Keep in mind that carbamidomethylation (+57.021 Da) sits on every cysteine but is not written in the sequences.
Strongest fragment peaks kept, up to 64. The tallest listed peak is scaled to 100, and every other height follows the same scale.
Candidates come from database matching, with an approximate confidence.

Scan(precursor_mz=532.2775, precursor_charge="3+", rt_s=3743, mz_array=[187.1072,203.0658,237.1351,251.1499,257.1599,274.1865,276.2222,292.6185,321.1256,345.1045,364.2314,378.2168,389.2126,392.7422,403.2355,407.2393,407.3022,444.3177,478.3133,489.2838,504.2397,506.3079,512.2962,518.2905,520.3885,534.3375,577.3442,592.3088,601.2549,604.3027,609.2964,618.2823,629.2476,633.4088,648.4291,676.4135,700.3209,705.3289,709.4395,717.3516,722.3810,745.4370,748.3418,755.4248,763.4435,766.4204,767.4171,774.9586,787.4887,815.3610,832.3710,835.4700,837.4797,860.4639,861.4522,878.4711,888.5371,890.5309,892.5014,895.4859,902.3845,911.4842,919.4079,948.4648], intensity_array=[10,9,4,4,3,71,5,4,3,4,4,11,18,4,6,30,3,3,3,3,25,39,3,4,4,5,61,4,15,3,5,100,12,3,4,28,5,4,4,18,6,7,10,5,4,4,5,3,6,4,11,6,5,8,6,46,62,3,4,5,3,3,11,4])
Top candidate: [Carbamyl]-LLHVAVSDVNDDVR, probability 99%
Modified residues: carbamylation on the N-terminus; Molecular formula: C67H111N21O24; Theoretical neutral mass: 1593.8111 Da; Precursor mass error: -0.3 ppm; Intensity explained: 69%; Bonds covered: 10 of 13; Source protein: 26S proteasome non-ATPase regulatory subunit 1 (PSMD1, Q99460); Location: 602-615; Protein's organism: Homo sapiens; Precursor neutral mass: 1593.811 Da
Fragment ions: internal VS at 187.11; internal SD at 203.07; internal HV at 237.14; internal LH at 251.15; y(2)-NH3 at 257.16; y(2) at 274.19; internal NDD at 345.10; y(3) at 389.21; b(3) at 407.24; a(4) at 478.31; y(4) at 504.24; b(4) at 506.31; b(5) at 577.34; y(5)-NH3 at 601.25; y(5) at 618.28; b(6) at 676.41; y(6)-NH3 at 700.32; y(6) at 717.35; b(7)-H2O at 745.44; b(7) at 763.44; y(7) at 832.37; b(8)-H2O at 860.46; b(8) at 878.47; y(8)-NH3 at 902.38; y(8) at 919.41

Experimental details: Origin (species): Homo sapiens. Conditions of this sample: strain: BT-474; material: cultured breast cancer cells; extract: full proteome, hydrophilic strong anion exchange fractionation; fraction: 13. Digested with trypsin. MS/MS fragmentation: HCD.